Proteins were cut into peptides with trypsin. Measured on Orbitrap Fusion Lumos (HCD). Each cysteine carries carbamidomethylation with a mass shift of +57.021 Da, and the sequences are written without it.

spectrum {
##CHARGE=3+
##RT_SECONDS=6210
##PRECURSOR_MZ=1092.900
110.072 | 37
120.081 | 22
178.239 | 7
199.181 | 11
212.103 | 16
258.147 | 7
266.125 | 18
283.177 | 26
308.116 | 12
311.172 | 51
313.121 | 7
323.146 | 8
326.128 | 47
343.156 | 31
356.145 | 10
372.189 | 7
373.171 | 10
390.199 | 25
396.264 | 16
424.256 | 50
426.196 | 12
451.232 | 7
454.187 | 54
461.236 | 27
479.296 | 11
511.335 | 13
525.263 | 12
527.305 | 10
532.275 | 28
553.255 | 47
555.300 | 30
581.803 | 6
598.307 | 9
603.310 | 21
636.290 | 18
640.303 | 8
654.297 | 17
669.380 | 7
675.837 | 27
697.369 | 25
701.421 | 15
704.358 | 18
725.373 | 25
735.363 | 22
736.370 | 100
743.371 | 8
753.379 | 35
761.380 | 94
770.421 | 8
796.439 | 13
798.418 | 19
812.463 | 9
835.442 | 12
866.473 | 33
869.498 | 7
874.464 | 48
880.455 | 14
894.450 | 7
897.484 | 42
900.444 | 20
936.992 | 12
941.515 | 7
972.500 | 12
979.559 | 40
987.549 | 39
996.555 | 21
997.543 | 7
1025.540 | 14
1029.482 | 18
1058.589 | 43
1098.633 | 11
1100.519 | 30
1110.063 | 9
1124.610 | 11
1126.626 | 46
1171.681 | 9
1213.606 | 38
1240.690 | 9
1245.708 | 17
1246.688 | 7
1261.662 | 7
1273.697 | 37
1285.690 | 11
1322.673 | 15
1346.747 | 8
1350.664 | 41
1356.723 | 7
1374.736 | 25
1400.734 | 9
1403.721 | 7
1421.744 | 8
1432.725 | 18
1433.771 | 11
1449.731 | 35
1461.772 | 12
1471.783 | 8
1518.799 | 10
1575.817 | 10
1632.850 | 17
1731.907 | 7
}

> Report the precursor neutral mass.
3275.678 Da; that is (m/z − 1.00728) times 3.

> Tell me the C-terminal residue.
It is lysine (K).

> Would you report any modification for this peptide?
No, nothing to report.

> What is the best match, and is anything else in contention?
LIGARPEEIFFTSGGTEADNLALIGTAAANEK
Match confidence: firm

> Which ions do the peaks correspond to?
y3 390.199, y4 461.236, y5 532.275, y6 603.310, y7 704.358, y8 761.380, y9 874.464, y10 987.549, y11 1058.589, y14 1400.734, y15 1471.783, b5 511.335, b8 866.473, b9 979.559, b10 1126.626, b11 1273.697, b12 1374.736, b13 1461.772, b14 1518.799, b15 1575.817, b21^2 1110.063, y2-18 258.147, y3-18 372.189, y3-17 373.171, y8-18 743.371, b10-17^2 555.300, b12-18 1356.723, b17-18^2 894.450, a2 199.181, a10 1098.633, a11 1245.708, a12 1346.747, int(PEE) 356.145, immonium F 120.081